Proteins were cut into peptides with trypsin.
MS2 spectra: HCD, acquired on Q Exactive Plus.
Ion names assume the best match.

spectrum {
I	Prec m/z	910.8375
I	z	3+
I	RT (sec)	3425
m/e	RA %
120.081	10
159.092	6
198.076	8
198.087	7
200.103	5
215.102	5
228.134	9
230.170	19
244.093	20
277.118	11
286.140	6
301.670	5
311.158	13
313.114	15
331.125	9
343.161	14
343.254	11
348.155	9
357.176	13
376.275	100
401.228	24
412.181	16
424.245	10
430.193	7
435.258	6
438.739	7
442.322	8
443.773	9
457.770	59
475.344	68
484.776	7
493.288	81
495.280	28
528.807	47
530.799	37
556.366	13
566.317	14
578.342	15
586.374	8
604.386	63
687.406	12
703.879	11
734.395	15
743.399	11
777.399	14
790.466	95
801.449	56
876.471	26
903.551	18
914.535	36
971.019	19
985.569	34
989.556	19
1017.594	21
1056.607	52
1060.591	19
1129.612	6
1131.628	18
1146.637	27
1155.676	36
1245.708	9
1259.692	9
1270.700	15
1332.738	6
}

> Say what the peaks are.
376.275  y1
475.344  y2
604.386  y3
790.466  y4
903.551  y5
1017.594  y6
1146.637  y7
1245.708  y8
1332.738  y9
343.254  b1
442.322  b2
556.366  b3
687.406  b4
801.449  b5
914.535  b6
985.569  b7
1056.607  b8
1155.676  b9
1270.700  b10
586.374  y3-H2O
1129.612  y7-NH3
215.102  int. VD
228.134  int. NI
244.093  int. DQ
286.140  int. AVD
313.114  int. DQS-H2O
331.125  int. DQS
343.161  int. VDQ
357.176  int. ENL
430.193  int. VDQS
159.092  W immonium
230.170  intact tag

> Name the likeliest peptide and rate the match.
(tmt)-IVNMNIAAVDQSVENLWEVK(tmt)
Confidence in the match: confident

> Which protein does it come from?
Pyruvate:ferredoxin oxidoreductase (nifJ, A0ABX6NC80), residues 595 to 614.

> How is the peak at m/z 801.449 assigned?
The annotation at m/z 801.449 is b5, which stands for the first 5 residues (IVNMN), charge 1+.

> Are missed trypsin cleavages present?
Count: 0.